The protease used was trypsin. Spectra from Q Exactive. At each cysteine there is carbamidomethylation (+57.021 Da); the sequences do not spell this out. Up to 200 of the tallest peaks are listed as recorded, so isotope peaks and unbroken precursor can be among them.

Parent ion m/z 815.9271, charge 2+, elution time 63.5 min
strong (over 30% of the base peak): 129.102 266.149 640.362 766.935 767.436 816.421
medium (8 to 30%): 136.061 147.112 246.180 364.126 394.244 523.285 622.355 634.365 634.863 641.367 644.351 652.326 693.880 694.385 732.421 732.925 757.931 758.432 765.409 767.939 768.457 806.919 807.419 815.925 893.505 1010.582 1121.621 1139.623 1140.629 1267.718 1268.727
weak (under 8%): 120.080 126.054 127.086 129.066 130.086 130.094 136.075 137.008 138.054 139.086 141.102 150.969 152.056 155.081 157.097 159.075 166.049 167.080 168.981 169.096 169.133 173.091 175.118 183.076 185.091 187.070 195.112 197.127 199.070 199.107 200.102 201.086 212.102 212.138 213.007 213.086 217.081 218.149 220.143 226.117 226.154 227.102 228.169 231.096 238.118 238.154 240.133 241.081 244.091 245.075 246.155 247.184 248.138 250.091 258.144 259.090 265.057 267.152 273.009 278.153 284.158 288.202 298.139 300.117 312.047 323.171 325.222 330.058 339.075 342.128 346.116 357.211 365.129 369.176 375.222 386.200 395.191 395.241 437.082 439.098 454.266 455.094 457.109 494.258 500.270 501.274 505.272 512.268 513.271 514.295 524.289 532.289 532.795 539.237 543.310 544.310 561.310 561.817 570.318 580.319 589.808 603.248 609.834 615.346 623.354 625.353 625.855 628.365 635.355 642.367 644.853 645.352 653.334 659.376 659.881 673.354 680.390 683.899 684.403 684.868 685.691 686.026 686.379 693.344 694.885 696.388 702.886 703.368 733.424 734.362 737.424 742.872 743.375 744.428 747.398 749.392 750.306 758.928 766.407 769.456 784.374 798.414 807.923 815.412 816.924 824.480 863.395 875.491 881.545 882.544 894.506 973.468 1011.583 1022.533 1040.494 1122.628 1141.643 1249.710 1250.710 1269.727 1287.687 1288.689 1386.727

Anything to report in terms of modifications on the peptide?
Yes, report phosphorylation on S1.

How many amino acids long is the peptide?
The peptide has 14 residues.

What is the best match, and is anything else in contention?
S(+79.97)PVKEEIKPPAEVK - 0.99

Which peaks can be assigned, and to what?
129.102 y1-H2O | 130.086 y1-NH3 | 141.102 PA-CO internal | 147.112 y1 | 167.080 b2-H3PO4 | 169.096 PA internal | 169.133 PV-CO internal | 173.091 AE-CO internal | 183.076 AE-H2O internal | 195.112 PP internal | 197.127 PV internal | 201.086 AE internal | 226.154 KP internal | 228.169 y2-H2O | 231.096 EE-CO internal | 240.133 KE-H2O internal | 241.081 EE-H2O internal | 246.180 y2 | 247.184 y2+i | 258.144 KE internal | 259.090 EE internal | 265.057 b2 | 266.149 b3-H3PO4 | 267.152 b3-H3PO4+i | 298.139 PAE internal | 325.222 PVK internal | 346.116 b3-H2O | 357.211 y3-H2O | 364.126 b3 | 365.129 b3+i | 375.222 y3 | 394.244 b4-H3PO4 | 395.191 PPAE internal | 454.266 PVKE internal | 494.258 PPAEV internal | 500.270 KEEI internal | 501.274 KEEI internal+i | 523.285 b5-H3PO4 | 524.289 b5-H3PO4+i | 543.310 y5 | 544.310 y5+i | 561.310 y10-H2O(2+) | 561.817 y10-H2O(2+)+i | 570.318 y10(2+) | 603.248 b5-H2O | 622.355 y6-H2O | 623.354 y6-H2O+i | 625.353 y11-H2O(2+) | 625.855 y11-H2O(2+)+i | 634.365 y11(2+) | 634.863 y11(2+)+i | 640.362 y6 | 641.367 y6+i | 642.367 y6+2i | 644.351 b12-H3PO4(2+) | 644.853 b12-H3PO4(2+)+i | 645.352 b12-H3PO4(2+)+2i | 652.326 b6-H3PO4 | 653.334 b6-H3PO4+i | 683.899 y12(2+) | 684.403 y12(2+)+i | 693.880 b13-H3PO4(2+) | 694.385 b13-H3PO4(2+)+i | 694.885 b13-H3PO4(2+)+2i | 696.388 PVKEEI internal | 732.421 y13(2+) | 732.925 y13(2+)+i | 733.424 y13(2+)+2i | 734.362 b13-NH3(2+) | 742.872 b13(2+) | 743.375 b13(2+)+i | 750.306 b6 | 765.409 b7-H3PO4 | 766.407 b7-H3PO4+i | 766.935 precursor-H3PO4(2+) | 767.436 precursor-H3PO4(2+)+i | 767.939 precursor-H3PO4(2+)+2i | 768.457 y7 | 769.456 y7+i | 806.919 precursor-H2O(2+) | 807.419 precursor-H2O(2+)+i | 807.923 precursor-H2O(2+)+2i | 815.925 precursor(2+) | 863.395 b7 | 881.545 y8 | 882.544 y8+i | 893.505 b8-H3PO4 | 894.506 b8-H3PO4+i | 973.468 b8-H2O | 1010.582 y9 | 1011.583 y9+i | 1121.621 y10-H2O | 1122.628 y10-H2O+i | 1139.623 y10 | 1140.629 y10+i | 1141.643 y10+2i | 1249.710 y11-H2O | 1250.710 y11-H2O+i | 1267.718 y11 | 1268.727 y11+i | 1269.727 y11+2i | 1287.687 b12-H3PO4 | 1288.689 b12-H3PO4+i

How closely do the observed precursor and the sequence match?
Error +1.1 ppm vs. calculated m/z 815.9262.